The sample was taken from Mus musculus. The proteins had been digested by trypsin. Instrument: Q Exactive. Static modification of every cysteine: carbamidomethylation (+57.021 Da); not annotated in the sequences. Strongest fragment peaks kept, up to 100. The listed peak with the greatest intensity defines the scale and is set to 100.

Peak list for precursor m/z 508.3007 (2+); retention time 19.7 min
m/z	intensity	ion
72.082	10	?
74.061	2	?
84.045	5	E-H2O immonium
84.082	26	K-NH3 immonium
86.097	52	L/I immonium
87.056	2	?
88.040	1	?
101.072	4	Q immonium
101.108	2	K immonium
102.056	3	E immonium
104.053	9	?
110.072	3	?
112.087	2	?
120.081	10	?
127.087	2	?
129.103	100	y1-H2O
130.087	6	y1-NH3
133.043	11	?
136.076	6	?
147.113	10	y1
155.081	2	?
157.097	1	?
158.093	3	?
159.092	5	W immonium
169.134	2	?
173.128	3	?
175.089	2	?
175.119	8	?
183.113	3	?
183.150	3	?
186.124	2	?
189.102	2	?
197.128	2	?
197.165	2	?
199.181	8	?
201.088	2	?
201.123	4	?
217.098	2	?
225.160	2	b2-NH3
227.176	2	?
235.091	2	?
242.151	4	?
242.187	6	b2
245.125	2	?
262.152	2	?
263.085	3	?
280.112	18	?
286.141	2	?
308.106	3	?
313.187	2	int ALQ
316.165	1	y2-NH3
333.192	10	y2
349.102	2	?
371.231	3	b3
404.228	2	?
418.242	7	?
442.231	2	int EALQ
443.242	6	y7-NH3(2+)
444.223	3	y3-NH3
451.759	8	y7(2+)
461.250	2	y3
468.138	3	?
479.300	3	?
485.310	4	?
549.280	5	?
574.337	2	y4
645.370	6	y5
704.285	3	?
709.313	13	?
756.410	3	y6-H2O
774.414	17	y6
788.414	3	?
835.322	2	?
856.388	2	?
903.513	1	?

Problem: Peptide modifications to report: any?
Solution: No modification to report.

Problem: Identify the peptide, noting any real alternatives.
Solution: LKEALQWK, very strong, 99%